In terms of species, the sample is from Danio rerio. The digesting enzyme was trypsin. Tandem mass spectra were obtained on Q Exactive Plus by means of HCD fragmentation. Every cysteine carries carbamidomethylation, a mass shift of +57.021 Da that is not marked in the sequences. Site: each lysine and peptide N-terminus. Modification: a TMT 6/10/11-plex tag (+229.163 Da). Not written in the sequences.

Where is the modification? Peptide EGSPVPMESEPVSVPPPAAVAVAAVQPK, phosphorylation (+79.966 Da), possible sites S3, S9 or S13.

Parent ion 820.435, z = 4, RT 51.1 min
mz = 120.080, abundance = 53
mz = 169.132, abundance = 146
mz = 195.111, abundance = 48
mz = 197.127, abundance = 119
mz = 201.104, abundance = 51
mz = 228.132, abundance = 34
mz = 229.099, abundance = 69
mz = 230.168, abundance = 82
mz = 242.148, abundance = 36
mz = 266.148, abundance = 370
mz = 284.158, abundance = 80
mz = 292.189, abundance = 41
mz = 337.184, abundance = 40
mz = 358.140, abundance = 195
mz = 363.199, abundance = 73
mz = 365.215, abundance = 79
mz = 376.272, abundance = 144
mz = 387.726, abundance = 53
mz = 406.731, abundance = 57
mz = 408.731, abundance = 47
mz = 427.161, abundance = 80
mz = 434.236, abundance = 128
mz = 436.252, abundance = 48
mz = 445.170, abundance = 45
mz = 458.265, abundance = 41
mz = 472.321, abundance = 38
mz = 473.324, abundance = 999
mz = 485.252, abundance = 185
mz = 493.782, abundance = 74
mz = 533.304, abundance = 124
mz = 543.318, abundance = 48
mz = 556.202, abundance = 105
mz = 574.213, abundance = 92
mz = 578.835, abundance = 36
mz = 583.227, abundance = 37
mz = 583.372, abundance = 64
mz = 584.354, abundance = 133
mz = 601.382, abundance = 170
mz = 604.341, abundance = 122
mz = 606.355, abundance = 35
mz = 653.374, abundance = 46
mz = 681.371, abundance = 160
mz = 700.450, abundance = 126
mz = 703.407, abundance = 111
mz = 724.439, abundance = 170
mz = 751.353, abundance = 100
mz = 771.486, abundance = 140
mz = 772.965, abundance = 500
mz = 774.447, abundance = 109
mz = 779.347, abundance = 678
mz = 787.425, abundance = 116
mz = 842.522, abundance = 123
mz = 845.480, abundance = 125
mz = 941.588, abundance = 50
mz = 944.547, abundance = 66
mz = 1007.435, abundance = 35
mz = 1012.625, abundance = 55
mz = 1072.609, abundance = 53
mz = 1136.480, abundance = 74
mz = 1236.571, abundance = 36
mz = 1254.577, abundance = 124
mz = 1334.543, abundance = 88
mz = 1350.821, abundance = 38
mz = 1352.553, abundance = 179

The observation of b3 at 583.227, b5 at 779.347 and b8 at 1136.480 is consistent with S3 and inconsistent with S9. Putting the modification on S3 matches b5 at 779.347, b8 at 1136.480 and b10 at 1352.553; putting it on S13 does not. Result: site S3, EGS(ph)PVPMESEPVSVPPPAAVAVAAVQPK.

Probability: 99%
Matched peaks: 169.13 -> PV-CO internal, 195.11 -> PP internal, 197.13 -> PV internal, 201.10 -> PM-CO internal, 228.13 -> VQ internal, 229.10 -> PM internal, 230.17 -> cleaved tag, 242.15 -> AAV internal, 266.15 -> PPA internal, 284.16 -> PVS internal, 337.18 -> PPAA internal, 358.14 -> PME internal, 363.20 -> PPPA internal, 376.27 -> y1, 434.24 -> PPPAA internal, 436.25 -> PPAAV internal, 445.17 -> PMES internal, 473.32 -> y2, 485.25 -> b3-H3PO4, 533.30 -> PPPAAV internal, 574.21 -> PMESE internal, 583.23 -> b3, 583.37 -> y3-H2O, 584.35 -> y3-NH3, 601.38 -> y3, 681.37 -> b5-H3PO4, 700.45 -> y4, 724.44 -> y13++, 751.35 -> a5, 771.49 -> y5, 772.97 -> y14++, 779.35 -> b5, 842.52 -> y6, 941.59 -> y7, 1007.44 -> b7, 1012.63 -> y8, 1136.48 -> b8, 1254.58 -> b10-H3PO4, 1334.54 -> b10-H2O, 1350.82 -> y12, 1352.55 -> b10